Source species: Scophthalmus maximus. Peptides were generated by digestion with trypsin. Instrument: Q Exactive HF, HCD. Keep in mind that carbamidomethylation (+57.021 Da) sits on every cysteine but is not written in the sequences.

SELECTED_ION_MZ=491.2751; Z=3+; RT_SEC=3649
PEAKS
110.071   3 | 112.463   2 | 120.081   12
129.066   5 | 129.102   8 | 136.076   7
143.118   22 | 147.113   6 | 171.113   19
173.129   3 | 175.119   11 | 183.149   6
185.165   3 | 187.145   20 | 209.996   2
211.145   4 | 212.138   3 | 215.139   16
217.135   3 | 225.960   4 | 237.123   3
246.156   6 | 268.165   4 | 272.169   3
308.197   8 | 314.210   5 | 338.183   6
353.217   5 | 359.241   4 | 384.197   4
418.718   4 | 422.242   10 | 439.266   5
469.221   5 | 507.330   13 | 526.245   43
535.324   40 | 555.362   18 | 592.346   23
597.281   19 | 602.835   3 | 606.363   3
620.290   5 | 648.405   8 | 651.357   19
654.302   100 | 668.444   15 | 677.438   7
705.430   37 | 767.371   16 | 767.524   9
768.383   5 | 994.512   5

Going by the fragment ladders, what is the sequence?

The neutral mass of the precursor (m/z 491.2751, 3+) is 1470.803 Da.

Reading the y ions from the C-terminus, with water plus a proton (19.018) as the start:
y1 175.119: +156.101 = R
y2 338.183: +163.064 = Y
y3 469.221: +131.038 = M
y4 526.245: +57.024 = G
y5 597.281: +71.036 = A
y6 654.302: +57.021 = G
y 994.512: +340.210 = a gap of unknown composition
Difference between MH+ and the last y ion: 477.30 = a gap of unknown composition

Reading the b ions from the N-terminus, with a proton (1.007) as the start:
b2 171.113: +170.106 = a gap that may be A + V, or G + L/I (this step gives no order)
b3 268.165: +97.052 = P
b 535.324: +267.159 = a gap of unknown composition
b 592.346: +57.022 = G
b 705.430: +113.084 = L/I

Joining the ladders at b 268.165 and y 994.512: 210.14 = a gap that may be L/I + P (this step gives no order)
Joining the ladders at b 535.324 and y 994.512: 57.02 = G
Joining the ladders at b 705.430 and y 654.302: 113.09 = L/I

From these steps alone: <170.106>P<210.14>GGLLGAGMYR. Each L may be isoleucine.

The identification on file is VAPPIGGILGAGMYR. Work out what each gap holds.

170.106 = VA (calculated 170.106)
210.14 = PI (calculated 210.137)
Calculated mass 1470.802 Da; observed 1470.803 Da.

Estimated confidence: 0.99
Assignments:
175.119	y1
338.183	y2
469.221	y3
526.245	y4
597.281	y5
654.302	y6
384.197	y7(2+)
994.512	y10
602.835	y12(2+)
651.357	y13(2+)
171.113	b2
268.165	b3
535.324	b6
592.346	b7
705.430	b8
143.118	a2
507.330	a6
677.438	a8
129.066	internal GA
183.149	internal PI-CO
211.145	internal PI
308.197	internal PPI
422.242	internal PPIGG
136.076	Imm-Y